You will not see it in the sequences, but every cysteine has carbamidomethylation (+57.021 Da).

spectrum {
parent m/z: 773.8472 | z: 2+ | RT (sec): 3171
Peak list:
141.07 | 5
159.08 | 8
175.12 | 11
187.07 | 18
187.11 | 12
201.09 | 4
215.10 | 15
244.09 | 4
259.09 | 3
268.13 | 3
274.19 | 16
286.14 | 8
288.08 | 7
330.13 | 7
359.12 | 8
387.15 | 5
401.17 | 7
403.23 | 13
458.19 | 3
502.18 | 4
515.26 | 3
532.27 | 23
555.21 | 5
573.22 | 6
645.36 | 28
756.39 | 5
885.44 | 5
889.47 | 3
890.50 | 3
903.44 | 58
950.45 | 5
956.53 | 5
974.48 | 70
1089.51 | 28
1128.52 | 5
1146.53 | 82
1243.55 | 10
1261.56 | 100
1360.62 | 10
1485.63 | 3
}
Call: ADVDGDAEEIEEVR, confident
Modifications: none
Theoretical neutral mass: 1545.6795 Da
Error: +0.2 ppm
Bonds covered: 11 of 13
Protein match: EF hand domain-containing protein (TGME49_227800, S8GFP6)
Species: Toxoplasma gondii
Measured neutral mass: 1545.680 Da
Marked peaks:
159.08,a2
175.12,y1
187.07,b2
187.11,DV-CO internal
201.09,AE internal
215.10,DV internal
244.09,GDA internal
259.09,EE internal
268.13,b3-H2O
274.19,y2
286.14,b3
288.08,DGD internal
330.13,DVD internal
359.12,DGDA internal
387.15,DVDG internal
401.17,b4
403.23,y3
458.19,b5
532.27,y4
555.21,b6-H2O
573.22,b6
645.36,y5
756.39,y6-H2O
885.44,y7-H2O
903.44,y7
974.48,y8
1089.51,y9
1128.52,y10-H2O
1146.53,y10
1243.55,y11-H2O
1261.56,y11
1360.62,y12

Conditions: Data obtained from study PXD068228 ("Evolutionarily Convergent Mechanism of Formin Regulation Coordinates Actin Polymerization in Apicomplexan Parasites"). Species of origin: Toxoplasma gondii ME49. enzyme=trypsin. Run on Orbitrap Eclipse.